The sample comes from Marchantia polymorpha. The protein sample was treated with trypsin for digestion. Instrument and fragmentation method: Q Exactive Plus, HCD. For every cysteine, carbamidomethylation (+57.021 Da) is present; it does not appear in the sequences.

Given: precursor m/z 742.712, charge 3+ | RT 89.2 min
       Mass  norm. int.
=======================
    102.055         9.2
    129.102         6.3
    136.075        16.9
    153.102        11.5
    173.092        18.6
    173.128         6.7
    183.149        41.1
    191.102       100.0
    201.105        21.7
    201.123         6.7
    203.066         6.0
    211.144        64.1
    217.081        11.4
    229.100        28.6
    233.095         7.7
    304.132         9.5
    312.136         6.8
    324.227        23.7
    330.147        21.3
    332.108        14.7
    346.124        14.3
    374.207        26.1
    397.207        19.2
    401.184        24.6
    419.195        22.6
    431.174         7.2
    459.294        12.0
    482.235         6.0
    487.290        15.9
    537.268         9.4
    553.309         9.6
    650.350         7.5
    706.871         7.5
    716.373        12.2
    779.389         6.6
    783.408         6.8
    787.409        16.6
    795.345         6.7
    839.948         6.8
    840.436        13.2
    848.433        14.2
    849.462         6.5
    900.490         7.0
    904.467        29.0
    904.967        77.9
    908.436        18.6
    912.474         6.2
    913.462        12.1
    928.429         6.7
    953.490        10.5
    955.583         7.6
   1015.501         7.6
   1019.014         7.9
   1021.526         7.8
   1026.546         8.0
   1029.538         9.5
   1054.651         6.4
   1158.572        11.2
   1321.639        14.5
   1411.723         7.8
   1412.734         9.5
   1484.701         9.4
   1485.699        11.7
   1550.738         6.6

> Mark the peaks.
mz,ion
102.055,E immonium
136.075,Y immonium
173.092,y2-H2O
183.149,a2
191.102,y2
201.105,internal-PM-CO
211.144,b2
229.100,internal-PM
233.095,internal-MT
304.132,y3-H2O
312.136,internal-PMT-H2O
324.227,b3
330.147,internal-PMT
374.207,internal-PLY
397.207,internal-PGLE
401.184,y4-H2O
419.195,y4
459.294,a4
487.290,b4
537.268,internal-PLYY
650.350,b5
779.389,b6
783.408,b13^2
839.948,b14^2
904.467,b15^2
908.436,b7
953.490,y9-H2O
1021.526,b8
1411.723,b11
1412.734,b11+i

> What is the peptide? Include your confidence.
1) LPLYYEEIAYRPGLEPMTA (prob. 99%)

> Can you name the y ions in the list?
y2 and y4.

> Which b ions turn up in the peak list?
b2, b3, b4, b5, b6, b7, b8, b11, b13, b14 and b15.

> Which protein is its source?
Proteasome subunit beta (AXG93_1772s1000, A0A176WGP5), residues 210 to 228.

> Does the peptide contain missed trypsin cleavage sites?
It has none.